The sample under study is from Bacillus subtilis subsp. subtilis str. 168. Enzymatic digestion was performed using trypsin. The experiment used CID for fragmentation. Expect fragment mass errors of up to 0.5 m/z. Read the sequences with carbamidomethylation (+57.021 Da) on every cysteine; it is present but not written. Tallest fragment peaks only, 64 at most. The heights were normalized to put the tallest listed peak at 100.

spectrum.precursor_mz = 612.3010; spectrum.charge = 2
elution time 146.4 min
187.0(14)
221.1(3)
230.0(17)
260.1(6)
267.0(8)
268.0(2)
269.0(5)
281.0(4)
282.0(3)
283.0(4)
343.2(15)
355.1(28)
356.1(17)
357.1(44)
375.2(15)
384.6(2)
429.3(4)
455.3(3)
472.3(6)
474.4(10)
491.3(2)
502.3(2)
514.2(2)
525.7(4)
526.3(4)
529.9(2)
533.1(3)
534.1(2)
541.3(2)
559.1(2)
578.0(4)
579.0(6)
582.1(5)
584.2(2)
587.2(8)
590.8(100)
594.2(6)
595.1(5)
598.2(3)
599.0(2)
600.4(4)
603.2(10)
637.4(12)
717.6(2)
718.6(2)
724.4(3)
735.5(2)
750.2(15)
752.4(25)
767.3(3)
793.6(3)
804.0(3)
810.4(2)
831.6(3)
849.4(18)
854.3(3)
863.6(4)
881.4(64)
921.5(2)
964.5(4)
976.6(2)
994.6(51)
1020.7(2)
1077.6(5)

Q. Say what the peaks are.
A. y7 = 881.4 | y8 = 994.6 | y6 = 752.4 | b6 = 849.4 | b1 = 230.0 | y3 = 375.2 | b2 = 343.2 | b5 = 750.2 | y5 = 637.4 | y4 = 474.4 | parent-H2O++ = 603.2 | b4 = 587.2 | b3 = 472.3 | y2 = 260.1 | b8 = 1077.6 | b7 = 964.5 | y8-H2O = 976.6

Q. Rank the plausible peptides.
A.
- (+43.01)-WLEDYVDLK, fairly confident

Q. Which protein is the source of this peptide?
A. Phenylalanine--tRNA ligase beta subunit (pheT, P17922), residues 7 to 15.